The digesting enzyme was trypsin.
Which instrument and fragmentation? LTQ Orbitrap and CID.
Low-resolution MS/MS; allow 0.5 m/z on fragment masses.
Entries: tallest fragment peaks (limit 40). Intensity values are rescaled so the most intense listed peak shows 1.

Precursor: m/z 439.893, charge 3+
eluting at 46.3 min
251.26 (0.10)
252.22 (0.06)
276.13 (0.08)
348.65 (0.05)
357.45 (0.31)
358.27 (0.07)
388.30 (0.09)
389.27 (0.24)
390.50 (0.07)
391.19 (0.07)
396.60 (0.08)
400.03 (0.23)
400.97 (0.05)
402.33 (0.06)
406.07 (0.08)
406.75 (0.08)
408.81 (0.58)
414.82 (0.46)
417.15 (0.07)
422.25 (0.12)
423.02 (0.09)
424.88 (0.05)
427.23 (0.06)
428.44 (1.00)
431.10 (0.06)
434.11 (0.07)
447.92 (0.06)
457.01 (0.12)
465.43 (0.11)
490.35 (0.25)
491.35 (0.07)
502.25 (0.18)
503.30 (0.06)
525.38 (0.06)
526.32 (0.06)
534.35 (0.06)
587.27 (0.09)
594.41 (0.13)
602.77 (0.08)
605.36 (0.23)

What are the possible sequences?
1) IHHNPNDTLTR, very high

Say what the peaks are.
- y2 +TR, 276.13
- y3 +L, 389.27
- y4 +T, 490.35
- y5 +D, 605.36
- y7^2 +PN, 408.81
- y9^2 +HN, 534.35
- y10^2 +H, 602.77
- b2 +IH, 251.26
- b3 +H, 388.30
- b4 +N, 502.25
- b6^2 +PN, 357.45
- b7^2 +D, 414.82
- b8^2 +T, 465.43
- y4 iso1, 491.35
- b4 iso1, 503.30